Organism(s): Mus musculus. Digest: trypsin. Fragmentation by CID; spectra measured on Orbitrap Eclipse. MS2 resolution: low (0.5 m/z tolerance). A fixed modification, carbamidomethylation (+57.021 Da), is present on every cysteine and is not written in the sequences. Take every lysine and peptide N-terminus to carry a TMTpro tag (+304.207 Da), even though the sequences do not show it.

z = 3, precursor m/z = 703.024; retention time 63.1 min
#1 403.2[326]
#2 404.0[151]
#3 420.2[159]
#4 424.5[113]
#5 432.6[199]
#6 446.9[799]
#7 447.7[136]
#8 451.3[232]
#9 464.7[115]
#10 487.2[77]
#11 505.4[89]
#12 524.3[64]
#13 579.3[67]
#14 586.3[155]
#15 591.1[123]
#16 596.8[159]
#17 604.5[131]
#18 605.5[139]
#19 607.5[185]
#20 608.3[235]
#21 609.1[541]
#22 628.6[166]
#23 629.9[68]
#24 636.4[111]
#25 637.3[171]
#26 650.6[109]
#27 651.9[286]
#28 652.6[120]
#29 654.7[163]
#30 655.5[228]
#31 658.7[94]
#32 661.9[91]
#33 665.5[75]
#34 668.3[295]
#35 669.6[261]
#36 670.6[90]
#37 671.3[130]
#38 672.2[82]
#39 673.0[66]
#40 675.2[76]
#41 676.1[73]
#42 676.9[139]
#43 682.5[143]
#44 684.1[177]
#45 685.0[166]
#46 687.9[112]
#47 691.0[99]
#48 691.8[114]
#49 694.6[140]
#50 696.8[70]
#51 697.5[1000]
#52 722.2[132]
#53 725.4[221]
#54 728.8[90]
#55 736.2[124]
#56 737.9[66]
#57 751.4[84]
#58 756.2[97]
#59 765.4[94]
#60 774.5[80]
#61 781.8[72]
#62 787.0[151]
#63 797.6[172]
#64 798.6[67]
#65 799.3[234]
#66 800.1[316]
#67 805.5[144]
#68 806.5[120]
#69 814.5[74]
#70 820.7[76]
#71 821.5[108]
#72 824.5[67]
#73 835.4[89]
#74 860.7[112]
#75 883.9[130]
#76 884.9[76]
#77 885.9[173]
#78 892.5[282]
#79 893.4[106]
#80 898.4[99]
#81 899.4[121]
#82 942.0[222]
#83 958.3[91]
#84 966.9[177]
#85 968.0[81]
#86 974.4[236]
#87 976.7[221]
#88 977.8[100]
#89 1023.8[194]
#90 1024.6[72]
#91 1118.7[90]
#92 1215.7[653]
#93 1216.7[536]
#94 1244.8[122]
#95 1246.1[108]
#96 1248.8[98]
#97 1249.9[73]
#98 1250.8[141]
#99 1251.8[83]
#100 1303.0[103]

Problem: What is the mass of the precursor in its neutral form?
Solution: Multiplying (m/z − 1.00728) by 3 gives a neutral mass of 2106.050 Da.

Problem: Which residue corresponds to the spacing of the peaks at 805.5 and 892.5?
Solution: Here the gap is 87.0, a match for serine (S) with its residue mass of 87.0.

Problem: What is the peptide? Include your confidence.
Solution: VTYHSPGYVYGQFER
Reliability: confident
Lower-ranked matches: none

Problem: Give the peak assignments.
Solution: 697.5 (precursor-H2O+++); 446.9 (b(5)++); 1215.7 (y(10)+); 1216.7 (y(10)+ isotope); 403.2 (b(4)++); 651.9 (y(11)++); 892.5 (b(5)+); 608.3 (y(10)++); 799.3 (y(6)+); 451.3 (y(3)+); 966.9 (b(14)++); 805.5 (b(4)+); 605.5 (b(8)++); 636.4 (y(5)+); 893.4 (b(5)+ isotope); 898.4 (y(7)+); 505.4 (b(2)+); 579.3 (y(4)+)

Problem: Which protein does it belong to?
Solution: MLV-related proviral Env polyprotein (P10404), residues 420 to 434 (other genes whose proteins hold it: 8).

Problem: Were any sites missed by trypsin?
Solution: None were missed.

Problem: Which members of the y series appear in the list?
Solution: y3, y4, y5, y6, y7, y10 and y11.

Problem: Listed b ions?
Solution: b2, b4, b5, b8 and b14.